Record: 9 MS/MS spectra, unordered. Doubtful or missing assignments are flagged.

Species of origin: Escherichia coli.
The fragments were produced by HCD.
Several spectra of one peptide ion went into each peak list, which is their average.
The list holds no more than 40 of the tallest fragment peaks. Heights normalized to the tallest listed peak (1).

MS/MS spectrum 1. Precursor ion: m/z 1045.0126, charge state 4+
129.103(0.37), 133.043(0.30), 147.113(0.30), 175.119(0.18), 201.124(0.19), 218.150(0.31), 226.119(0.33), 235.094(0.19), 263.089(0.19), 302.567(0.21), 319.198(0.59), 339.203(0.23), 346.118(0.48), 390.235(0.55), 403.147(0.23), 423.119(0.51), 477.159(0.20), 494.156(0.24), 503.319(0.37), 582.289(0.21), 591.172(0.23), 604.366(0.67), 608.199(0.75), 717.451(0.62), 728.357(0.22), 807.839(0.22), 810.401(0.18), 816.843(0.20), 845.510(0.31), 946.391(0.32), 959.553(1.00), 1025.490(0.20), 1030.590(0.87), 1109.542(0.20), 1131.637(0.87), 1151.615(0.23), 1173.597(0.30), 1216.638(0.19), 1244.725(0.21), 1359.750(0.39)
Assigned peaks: 147.113 -> y1+ +K; 218.150 -> y2+ +A; 319.198 -> y3+ +T; 390.235 -> y4+ +A; 503.319 -> y5+ +L; 604.366 -> y6+ +T; 717.451 -> y7+ +L; 845.510 -> y8+ +Q; 959.553 -> y9+ +N; 1030.590 -> y10+ +A; 1131.637 -> y11+ +T; 1244.725 -> y12+ +L; 1359.750 -> y13+ +D; 1216.638 -> y23++; 263.089 -> b2+ +MM; 423.119 -> b3+ +C[+57.0215]; 494.156 -> b4+ +A; 608.199 -> b5+ +N; 946.391 -> b8+ +PQL; 129.103 -> y1-H2O+; 201.124 -> y2-NH3+; 591.172 -> b5-NH3+; 235.094 -> a2+; 226.119 -> PQ internal; 339.203 -> PQL internal; 346.118 -> C[+57.0215]AN internal; 477.159 -> MC[+57.0215]AN internal; 582.289 -> PQLNE internal; 133.043 -> immonium C(cam)
Top hit: MMC[+57.0215]ANPQLNELDNTISEMLKEGAQVDLTANQLTLATAK
Probability: 99%
Formula: C174H294N48O62S4

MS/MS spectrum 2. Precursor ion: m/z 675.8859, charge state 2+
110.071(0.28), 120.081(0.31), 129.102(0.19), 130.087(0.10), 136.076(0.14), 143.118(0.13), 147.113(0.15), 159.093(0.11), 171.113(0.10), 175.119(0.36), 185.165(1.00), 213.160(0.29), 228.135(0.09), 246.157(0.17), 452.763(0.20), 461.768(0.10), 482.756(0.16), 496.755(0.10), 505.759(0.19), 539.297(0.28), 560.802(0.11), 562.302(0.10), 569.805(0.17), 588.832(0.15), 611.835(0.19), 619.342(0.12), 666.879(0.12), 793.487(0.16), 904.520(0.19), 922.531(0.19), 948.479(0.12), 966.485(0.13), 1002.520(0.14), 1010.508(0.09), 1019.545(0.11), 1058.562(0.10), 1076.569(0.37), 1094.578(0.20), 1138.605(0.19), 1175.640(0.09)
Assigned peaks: 793.487 -> y7+; 922.531 -> y8+ +E; 461.768 -> y8++; 1138.605 -> y10+ +TD; 569.805 -> y10++; 619.342 -> y11++ +V; 213.160 -> b2+ +LV; 904.520 -> y8-H2O+; 452.763 -> y8-H2O++; 1019.545 -> y9-H2O+; 560.802 -> y10-H2O++; 185.165 -> a2+; 666.879 -> prec-H2O++
Top hit: LVTDELVIALVK, carrying a potassium ion in place of a proton (+37.956 Da) at an undetermined site
Probability: 90%

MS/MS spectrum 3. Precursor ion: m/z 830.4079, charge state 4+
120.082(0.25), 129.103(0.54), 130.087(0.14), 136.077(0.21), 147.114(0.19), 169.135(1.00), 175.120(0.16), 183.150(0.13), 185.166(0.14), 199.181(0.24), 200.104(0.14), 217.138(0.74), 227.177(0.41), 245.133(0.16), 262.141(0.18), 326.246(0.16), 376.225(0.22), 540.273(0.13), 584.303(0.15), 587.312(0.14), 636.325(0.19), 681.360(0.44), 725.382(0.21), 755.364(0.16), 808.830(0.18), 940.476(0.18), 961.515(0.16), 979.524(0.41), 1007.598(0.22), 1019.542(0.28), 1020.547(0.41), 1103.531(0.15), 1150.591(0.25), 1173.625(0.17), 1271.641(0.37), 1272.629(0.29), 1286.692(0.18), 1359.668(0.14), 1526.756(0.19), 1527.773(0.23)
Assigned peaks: 147.114 -> y1+ +K; 376.225 -> y4+ +ATG; 755.364 -> y7+ +YTD; 940.476 -> y9+ +GK; 1103.531 -> y10+ +Y; 1271.641 -> y12+ +PA; 636.325 -> y12++; 1526.756 -> y15+ +PAS; 245.133 -> b2+ +LM; 129.103 -> y1-H2O+; 130.087 -> y1-NH3+; 217.138 -> a2+; 120.082 -> immonium F; 136.077 -> immonium Y; 1272.629 -> y12+ iso1; 1527.773 -> y15+ iso1
Top hit: LMGGGAGFAQQPLFSSKN[+0.9840]PASPAYGKYTDATGK
Probability: 90%
Formula: C148H224N38O47S

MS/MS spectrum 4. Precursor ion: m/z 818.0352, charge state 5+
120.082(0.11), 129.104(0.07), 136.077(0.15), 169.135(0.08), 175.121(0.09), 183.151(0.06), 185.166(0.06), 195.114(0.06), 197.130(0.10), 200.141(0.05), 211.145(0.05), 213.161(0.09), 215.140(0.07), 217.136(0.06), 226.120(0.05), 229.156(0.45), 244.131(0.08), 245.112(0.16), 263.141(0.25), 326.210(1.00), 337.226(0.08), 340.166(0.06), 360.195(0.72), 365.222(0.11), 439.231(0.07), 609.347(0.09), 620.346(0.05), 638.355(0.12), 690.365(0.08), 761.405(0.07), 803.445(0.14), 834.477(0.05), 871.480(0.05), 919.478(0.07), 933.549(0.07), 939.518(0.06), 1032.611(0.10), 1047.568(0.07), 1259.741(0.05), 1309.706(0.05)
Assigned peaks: 175.121 -> y1+ +R; 690.365 -> y6+; 761.405 -> y7+ +A; 919.478 -> y9+ +SA; 213.161 -> b2+ +LV; 185.166 -> a2+; 120.082 -> immonium F; 136.077 -> immonium Y
Top hit: LVLLVQAVN[+0.9840]PEFKADPVVDIYLVASGADTQSAAMALAER
Probability: 60%
Next best: anything else [40%]

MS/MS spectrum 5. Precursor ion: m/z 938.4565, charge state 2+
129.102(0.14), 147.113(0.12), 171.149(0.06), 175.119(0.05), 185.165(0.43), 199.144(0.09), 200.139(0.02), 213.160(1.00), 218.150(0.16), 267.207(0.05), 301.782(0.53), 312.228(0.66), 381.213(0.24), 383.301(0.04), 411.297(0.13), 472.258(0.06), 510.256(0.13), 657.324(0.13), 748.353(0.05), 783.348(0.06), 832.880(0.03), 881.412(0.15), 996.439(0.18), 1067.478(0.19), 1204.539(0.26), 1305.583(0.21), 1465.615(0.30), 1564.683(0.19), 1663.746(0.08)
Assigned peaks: 147.113 -> y1+ +K; 218.150 -> y2+ +A; 381.213 -> y3+ +Y; 510.256 -> y4+ +E; 657.324 -> y5+ +F; 881.412 -> y7+ +SH; 996.439 -> y8+ +D; 1067.478 -> y9+ +A; 1204.539 -> y10+ +H; 1305.583 -> y11+ +T; 1465.615 -> y12+ +C[+57.0215]; 1564.683 -> y13+ +V; 1663.746 -> y14+ +V; 213.160 -> b2+ +LV; 312.228 -> b3+ +V; 411.297 -> b4+ +V; 748.353 -> b13++; 129.102 -> y1-H2O+; 200.139 -> y2-H2O+; 185.165 -> a2+; 383.301 -> a4+; 171.149 -> VV-CO internal; 199.144 -> VV internal
Top hit: LVVVC[+57.0215]THADSHFEYAK
Probability: 99%
Formula: C84H126N22O25S

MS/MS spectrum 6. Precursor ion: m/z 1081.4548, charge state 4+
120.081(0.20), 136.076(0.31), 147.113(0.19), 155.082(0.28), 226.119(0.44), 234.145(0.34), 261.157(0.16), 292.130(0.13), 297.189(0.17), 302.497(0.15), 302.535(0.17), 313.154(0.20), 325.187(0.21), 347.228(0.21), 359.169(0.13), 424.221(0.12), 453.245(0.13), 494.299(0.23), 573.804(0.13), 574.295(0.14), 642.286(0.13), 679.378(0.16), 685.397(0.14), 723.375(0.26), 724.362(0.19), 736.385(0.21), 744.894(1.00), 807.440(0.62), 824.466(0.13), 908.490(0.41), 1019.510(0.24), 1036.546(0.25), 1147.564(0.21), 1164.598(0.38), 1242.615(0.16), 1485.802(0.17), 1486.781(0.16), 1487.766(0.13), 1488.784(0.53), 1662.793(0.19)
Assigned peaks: 147.113 -> y1+ +K; 234.145 -> y2+ +S; 347.228 -> y3+ +L; 494.299 -> y4+ +F; 679.378 -> y6+ +NA; 807.440 -> y8+ +GA; 908.490 -> y9+ +T; 1036.546 -> y10+ +Q; 1164.598 -> y11+ +Q; 1488.784 -> y15+; 744.894 -> y15++; 1019.510 -> y10-NH3+; 1147.564 -> y11-NH3+; 573.804 -> y11-H2O++; 574.295 -> y11-NH3++; 736.385 -> y15-NH3++; 155.082 -> PG internal; 226.119 -> PGA internal; 261.157 -> FL internal; 292.130 -> YQ internal; 325.187 -> PGAV internal; 453.245 -> PGAVQ internal; 120.081 -> immonium F; 136.076 -> immonium Y
Top hit: LNYQDYSYYSAPSC[+57.0215]GNC[+57.0215]DDNC[+57.0215]ASEPGAVQQTGANAFLSK
Probability: 90%
Formula: C181H264N50O68S3

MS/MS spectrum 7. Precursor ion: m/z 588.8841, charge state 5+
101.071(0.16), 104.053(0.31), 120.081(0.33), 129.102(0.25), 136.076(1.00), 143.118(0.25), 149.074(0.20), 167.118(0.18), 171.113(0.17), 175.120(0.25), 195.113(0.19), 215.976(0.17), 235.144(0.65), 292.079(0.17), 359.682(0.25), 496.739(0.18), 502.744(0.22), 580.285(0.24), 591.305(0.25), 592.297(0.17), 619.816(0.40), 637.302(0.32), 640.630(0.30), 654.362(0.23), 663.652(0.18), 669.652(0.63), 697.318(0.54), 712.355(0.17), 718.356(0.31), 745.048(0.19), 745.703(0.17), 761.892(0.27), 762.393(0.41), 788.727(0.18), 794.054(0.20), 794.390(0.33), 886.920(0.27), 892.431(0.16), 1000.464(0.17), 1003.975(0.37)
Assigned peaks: 175.120 -> y1+ +R; 591.305 -> y10++; 619.816 -> y11++ +G; 712.355 -> y13++ +GQ; 886.920 -> y16++ +GYE; 637.302 -> y17+++ +H; 1003.975 -> y18++ +P; 669.652 -> y18+++; 745.048 -> y20+++ +LL; 794.054 -> y21+++ +M[+15.9949]; 292.079 -> b2+ +MC[+57.0215]; 101.071 -> immonium Q; 104.053 -> immonium M; 136.076 -> immonium Y; 794.390 -> y21+++ iso1
Top hit: MC[+57.0215]GLVM[+15.9949]LLPHGYEGQGPEHSSARLER
Probability: 85%
Next best: M[+15.9949]C[+57.0215]GLVMLLPHGYEGQGPEHSSARLER [5%]
The doubt is over which residue is modified.
Formula: C124H198N38O39S3

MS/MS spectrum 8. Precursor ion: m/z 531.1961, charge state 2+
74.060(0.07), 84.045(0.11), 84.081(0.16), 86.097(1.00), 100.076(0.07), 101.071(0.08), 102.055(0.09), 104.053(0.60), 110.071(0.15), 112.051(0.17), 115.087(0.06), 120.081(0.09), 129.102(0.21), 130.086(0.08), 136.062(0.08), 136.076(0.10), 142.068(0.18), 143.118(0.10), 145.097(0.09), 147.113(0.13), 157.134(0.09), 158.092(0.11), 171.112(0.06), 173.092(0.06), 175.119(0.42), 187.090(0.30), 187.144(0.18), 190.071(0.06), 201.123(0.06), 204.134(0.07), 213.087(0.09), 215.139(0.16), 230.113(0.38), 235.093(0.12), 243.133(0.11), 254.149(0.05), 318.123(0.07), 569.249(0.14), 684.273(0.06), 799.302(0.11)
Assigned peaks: 175.119 -> y1+ +R; 569.249 -> y4+ +SFC[+57.0215]; 684.273 -> y5+ +D; 799.302 -> y6+ +N[+0.9840]; 158.092 -> y1-NH3+; 318.123 -> y2-NH3+; 235.093 -> a2+; 104.053 -> immonium M; 120.081 -> immonium F
Top hit: MMN[+0.9840]DSFC[+57.0215]R
Probability: 99%
Formula: C41H64N12O15S3

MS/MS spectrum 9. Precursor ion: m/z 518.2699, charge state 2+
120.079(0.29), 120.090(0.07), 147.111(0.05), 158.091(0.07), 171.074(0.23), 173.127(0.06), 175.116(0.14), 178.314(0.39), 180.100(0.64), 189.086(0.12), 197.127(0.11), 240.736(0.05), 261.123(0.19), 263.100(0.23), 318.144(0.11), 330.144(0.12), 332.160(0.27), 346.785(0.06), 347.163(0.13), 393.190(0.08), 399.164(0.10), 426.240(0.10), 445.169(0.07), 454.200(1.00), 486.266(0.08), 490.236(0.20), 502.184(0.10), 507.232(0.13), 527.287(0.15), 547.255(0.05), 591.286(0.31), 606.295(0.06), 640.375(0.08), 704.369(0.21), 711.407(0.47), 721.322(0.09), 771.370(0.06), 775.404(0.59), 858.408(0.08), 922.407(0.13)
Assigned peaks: 175.116 -> y1+ +R; 393.190 -> y3+ +AM[+15.9949]; 490.236 -> y4+ +P; 591.286 -> y5+ +T; 704.369 -> y6+ +I; 775.404 -> y7+ +A; 261.123 -> b2+ +LM[+15.9949]; 332.160 -> b3+ +A; 158.091 -> y1-NH3+; 426.240 -> y4-CH4SO+; 527.287 -> y5-CH4SO+; 640.375 -> y6-CH4SO+; 711.407 -> y7-CH4SO+; 197.127 -> b2-CH4SO+; 486.266 -> prec-CH4SO++
Top hit: LM[+15.9949]AITPAM[+15.9949]R
Probability: 99%
Formula: C43H78N12O13S2